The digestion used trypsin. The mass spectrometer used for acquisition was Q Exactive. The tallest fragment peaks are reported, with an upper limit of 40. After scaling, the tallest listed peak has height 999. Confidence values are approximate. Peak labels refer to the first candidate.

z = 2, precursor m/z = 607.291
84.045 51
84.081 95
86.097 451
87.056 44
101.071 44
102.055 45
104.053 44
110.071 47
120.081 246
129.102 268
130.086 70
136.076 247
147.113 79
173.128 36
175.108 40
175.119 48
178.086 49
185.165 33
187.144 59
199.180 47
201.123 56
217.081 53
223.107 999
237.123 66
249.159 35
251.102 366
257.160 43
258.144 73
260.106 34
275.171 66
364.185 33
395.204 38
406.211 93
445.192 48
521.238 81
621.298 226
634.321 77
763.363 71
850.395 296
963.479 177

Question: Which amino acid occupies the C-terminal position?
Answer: K, lysine.

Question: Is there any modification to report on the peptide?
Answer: No modifications to list.

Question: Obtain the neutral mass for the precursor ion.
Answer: 1212.567 Da, where the mass equals 2 times (m/z − 1.00728).

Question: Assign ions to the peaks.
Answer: 84.045 [E-H2O immonium], 84.081 [K-NH3 immonium], 86.097 [L/I immonium], 101.071 [Q immonium], 102.055 [E immonium], 104.053 [M immonium], 129.102 [y1-H2O], 130.086 [y1-NH3], 136.076 [Y immonium], 147.113 [y1], 173.128 [int(LS-CO)], 201.123 [int(LS)], 217.081 [int(SE)], 223.107 [a2], 251.102 [b2], 257.160 [y2-H2O], 258.144 [y2-NH3], 260.106 [int(MQ)], 275.171 [y2], 364.185 [b3], 406.211 [y3], 445.192 [int(SELD)], 521.238 [y4], 634.321 [y5], 763.363 [y6], 850.395 [y7], 963.479 [y8]

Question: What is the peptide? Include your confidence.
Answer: SYLSELDMQK
Assignment confidence: 0.99

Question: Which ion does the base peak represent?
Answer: Identity of m/z 223.107: a2 - the first 2 residues (SY), charge 1+, minus CO.